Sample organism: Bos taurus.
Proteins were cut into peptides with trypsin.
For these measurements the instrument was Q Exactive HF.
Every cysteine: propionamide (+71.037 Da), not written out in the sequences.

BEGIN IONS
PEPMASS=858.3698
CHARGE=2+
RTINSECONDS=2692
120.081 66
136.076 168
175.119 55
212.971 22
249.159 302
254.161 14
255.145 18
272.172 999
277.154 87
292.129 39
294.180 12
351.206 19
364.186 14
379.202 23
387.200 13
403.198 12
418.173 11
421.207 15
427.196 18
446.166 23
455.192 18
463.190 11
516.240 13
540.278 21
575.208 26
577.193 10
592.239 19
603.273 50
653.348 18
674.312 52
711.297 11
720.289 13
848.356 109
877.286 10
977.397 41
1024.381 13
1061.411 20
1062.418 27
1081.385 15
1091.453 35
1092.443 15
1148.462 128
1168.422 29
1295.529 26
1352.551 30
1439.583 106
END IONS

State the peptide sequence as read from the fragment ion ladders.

Precursor at m/z 858.3698 and 2+, hence neutral mass 1714.725 Da.

Beginning at water plus a proton (19.018), read the y ions from the C-terminus:
y1 175.119: +156.101 = R
y2 272.172: +97.053 = P
y3 387.200: +115.028 = D
y4 516.240: +129.040 = E
y5 603.273: +87.033 = S
y6 674.312: +71.039 = A
y7 848.356: +174.044 = C(+71.04)
y8 977.397: +129.041 = E
y10 1148.462: +171.065 = a gap (could be G + N, in either order)
y11 1295.529: +147.067 = F
y12 1352.551: +57.022 = G
y13 1439.583: +87.032 = S
What is left from the last y ion to MH+: 276.15 = a gap (could be L/I + Y, in either order)

In the b series, reading runs from the N-terminus and begins at a proton (1.007):
b2 277.154: +276.147 = a gap (could be L/I + Y, in either order)
b3 364.186: +87.032 = S
b4 421.207: +57.021 = G

Together the steps give (276.147 Da)SGF(171.065 Da)ECASEDPR, with each open stretch written as its mass.

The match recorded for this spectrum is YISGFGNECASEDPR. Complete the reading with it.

Gap 276.147 -> YI (276.147)
Gap 171.065 -> GN (171.064)
Total: 1714.726 Da calculated, 1714.725 Da from the precursor.

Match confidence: confident
Ions assigned: {"Imm-F": 120.081, "Imm-Y": 136.076, "y1": 175.119, "a2": 249.159, "y2-H2O": 254.161, "y2-NH3": 255.145, "y2": 272.172, "b2": 277.154, "int(SGF)": 292.129, "b3": 364.186, "y3": 387.200, "b4-H2O": 403.198, "b4": 421.207, "y4": 516.240, "y5": 603.273, "y6": 674.312, "y13-H2O^2": 711.297, "y13^2": 720.289, "y7": 848.356, "y8": 977.397, "y10": 1148.462, "y11": 1295.529, "y12": 1352.551, "y13": 1439.583}